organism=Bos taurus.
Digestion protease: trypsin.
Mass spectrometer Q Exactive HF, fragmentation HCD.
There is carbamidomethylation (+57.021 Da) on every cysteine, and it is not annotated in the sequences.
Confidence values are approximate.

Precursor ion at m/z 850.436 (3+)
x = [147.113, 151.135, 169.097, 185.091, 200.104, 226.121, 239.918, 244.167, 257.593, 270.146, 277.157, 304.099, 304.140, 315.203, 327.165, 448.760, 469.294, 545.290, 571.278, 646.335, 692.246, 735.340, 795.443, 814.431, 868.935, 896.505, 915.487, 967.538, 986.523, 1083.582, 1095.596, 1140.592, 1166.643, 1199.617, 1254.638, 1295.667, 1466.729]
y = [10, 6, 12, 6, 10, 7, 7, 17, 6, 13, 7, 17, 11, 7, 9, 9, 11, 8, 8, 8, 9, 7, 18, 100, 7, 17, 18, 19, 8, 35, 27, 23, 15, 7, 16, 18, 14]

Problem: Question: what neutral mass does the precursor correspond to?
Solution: From (m/z − 1.00728) × 3 we get 2548.286 Da.

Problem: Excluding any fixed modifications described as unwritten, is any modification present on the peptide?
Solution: No, none.

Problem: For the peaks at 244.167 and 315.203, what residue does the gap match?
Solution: The gap comes to 71.036. The residue that fits is alanine (A), residue mass 71.037.

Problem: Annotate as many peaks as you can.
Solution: {"147.113": "y1 +K", "244.167": "y2 +P", "315.203": "y3 +A", "545.290": "y5 +TE", "646.335": "y6 +T", "814.431": "y8 +PA", "915.487": "y9 +T", "986.523": "y10 +A", "1083.582": "y11 +P", "1140.592": "y12 +G", "1254.638": "y13 +N", "469.294": "b4", "795.443": "b8", "896.505": "b9 +T", "448.760": "b9^2", "967.538": "b10 +A", "1095.596": "b11 +Q", "1166.643": "b12 +A", "1295.667": "b13 +E", "1466.729": "b15 +NG", "868.935": "y18-18^2", "169.097": "PA internal", "185.091": "PS internal", "200.104": "AQ internal", "226.121": "GPA internal", "270.146": "PAT internal", "571.278": "PATTEA internal"}

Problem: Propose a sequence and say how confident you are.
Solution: ALQRPSAATAQAENGPATPATTEAPK [0.99]

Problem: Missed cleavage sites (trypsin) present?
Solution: Zero missed sites.

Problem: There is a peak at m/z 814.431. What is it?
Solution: m/z 814.431 is y8: the last 8 residues (PATTEAPK), charge 1+.